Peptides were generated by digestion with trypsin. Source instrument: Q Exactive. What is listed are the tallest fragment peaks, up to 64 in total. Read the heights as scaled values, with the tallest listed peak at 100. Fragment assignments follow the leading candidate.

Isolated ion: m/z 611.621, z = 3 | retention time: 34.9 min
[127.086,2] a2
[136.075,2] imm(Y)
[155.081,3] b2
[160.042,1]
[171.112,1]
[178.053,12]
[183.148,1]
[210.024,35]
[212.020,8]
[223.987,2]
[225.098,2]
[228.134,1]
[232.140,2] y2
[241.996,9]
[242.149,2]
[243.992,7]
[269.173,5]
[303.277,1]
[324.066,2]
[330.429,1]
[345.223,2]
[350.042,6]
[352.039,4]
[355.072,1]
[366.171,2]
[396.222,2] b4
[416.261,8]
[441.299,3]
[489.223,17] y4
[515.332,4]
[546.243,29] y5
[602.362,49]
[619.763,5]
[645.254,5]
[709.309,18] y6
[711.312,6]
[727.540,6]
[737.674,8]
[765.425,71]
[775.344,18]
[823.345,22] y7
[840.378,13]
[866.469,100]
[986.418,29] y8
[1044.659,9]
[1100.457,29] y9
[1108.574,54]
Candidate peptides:
1. GPIQISHNYNYGPC[+57.0215]GR - 99%
Modified residues: carbamidomethylation on C14
Elemental formula: C79H117N25O24S
Intensity explained: 25%
Bonds covered: 9 of 15
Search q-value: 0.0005
Residues the ladder does not order: G1-P2, I3-Q4, I5-H7, P13-C14, G15-R16
Probably co-isolated: LGGQTYSVALGR (2+), giving b2 171.112, b3 228.134, y3 345.223, y4 416.261, y5 515.332, y6 602.362, y7 765.425, y8 866.469, y11 1108.574